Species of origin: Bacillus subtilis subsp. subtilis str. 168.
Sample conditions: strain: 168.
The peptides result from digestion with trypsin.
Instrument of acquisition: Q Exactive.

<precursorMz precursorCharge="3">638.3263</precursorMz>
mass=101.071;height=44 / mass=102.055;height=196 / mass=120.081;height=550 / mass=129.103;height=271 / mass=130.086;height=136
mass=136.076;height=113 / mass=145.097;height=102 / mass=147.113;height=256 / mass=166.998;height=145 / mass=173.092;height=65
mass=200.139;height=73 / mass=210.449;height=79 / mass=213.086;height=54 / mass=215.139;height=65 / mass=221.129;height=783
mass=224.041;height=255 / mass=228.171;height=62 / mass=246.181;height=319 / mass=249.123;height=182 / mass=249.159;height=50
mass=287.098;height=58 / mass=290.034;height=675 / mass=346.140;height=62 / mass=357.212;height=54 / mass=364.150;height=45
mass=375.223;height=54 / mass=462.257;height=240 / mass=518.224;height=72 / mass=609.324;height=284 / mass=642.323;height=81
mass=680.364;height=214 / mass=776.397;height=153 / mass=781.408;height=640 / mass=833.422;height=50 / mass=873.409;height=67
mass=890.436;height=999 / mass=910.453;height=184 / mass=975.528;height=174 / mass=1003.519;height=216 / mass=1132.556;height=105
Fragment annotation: 147.11 [y1 +K]; 246.18 [y2 +V]; 375.22 [y3 +E]; 462.26 [y4 +S]; 609.32 [y5 +F]; 680.36 [y6 +A]; 781.41 [y7 +T]; 910.45 [y8 +E]; 249.12 [b2 +TF]; 776.40 [b6]; 890.44 [b7 +N]; 1003.52 [b8 +L]; 1132.56 [b9 +E]; 129.10 [y1-H2O]; 130.09 [y1-NH3]; 228.17 [y2-H2O]; 357.21 [y3-H2O]; 873.41 [b7-NH3]; 221.13 [a2]; 975.53 [a8]; 145.10 [int. TA-CO]; 173.09 [int. TA]; 346.14 [int. FSE-H2O]; 364.15 [int. FSE]; 102.06 [imm E]; 120.08 [imm F]
Match: TFLREENLETAFSEVK [near certain]
Modified residues: none
Molecular formula: C85H133N21O29
Calculated monoisotopic mass: 1911.9578 Da
Precursor mass error: -0.4 ppm
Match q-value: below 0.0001
Protein match: 1-phosphofructokinase (fruK, O31714)
Residues: 69-84
Species: Bacillus subtilis
Measured neutral mass: 1911.957 Da
Order not fixed by the main ion series: T1-F2, L3-E6